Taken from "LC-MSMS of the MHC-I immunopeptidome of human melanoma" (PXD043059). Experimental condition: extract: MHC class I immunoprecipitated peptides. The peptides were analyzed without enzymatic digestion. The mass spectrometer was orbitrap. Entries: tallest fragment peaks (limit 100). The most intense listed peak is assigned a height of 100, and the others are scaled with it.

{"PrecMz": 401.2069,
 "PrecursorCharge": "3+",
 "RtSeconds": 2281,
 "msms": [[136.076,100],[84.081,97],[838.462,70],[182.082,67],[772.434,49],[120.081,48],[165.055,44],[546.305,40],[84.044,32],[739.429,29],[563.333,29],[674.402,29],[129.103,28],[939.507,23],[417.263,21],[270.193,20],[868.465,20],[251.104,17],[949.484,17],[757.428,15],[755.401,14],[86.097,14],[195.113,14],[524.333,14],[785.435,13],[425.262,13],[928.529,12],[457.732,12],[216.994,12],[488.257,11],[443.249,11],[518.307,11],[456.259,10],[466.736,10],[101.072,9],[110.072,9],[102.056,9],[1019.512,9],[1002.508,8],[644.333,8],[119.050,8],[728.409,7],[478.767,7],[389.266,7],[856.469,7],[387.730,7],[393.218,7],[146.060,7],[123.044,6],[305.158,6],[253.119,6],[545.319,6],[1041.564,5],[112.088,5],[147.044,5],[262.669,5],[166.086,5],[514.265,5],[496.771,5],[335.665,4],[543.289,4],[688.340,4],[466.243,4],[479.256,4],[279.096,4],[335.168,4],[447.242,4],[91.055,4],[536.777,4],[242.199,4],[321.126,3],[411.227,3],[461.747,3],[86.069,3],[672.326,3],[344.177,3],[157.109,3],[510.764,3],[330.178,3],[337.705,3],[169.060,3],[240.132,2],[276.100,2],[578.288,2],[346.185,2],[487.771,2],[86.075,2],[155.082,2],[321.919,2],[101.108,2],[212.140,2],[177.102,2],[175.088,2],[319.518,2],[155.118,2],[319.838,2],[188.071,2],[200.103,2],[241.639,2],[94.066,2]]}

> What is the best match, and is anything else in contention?
- RLFEKM(ox)QAY	99%

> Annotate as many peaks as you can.
136.076 [immonium Y], 84.081 [immonium K-NH3], 182.082 [y1], 120.081 [immonium F], 546.305 [b4], 84.044 [immonium E-H2O], 674.402 [b5], 417.263 [b3], 270.193 [b2], 86.097 [immonium L/I], 518.307 [a4], 466.736 [b7-NH3^2], 101.072 [immonium Q], 102.056 [immonium E], 389.266 [a3], 253.119 [y2], 112.088 [immonium R-NH3], 466.243 [b7-H2O^2], 242.199 [a2], 411.227 [b6^2], 510.764 [b8^2], 337.705 [b5^2], 101.108 [immonium K]

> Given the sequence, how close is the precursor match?
The m/z should be 401.2060 in theory, so the error is +2.3 ppm.

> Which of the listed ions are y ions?
y1 and y2.

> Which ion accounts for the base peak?
m/z: 136.076 | Ion: immonium Y | Description: the immonium ion of tyrosine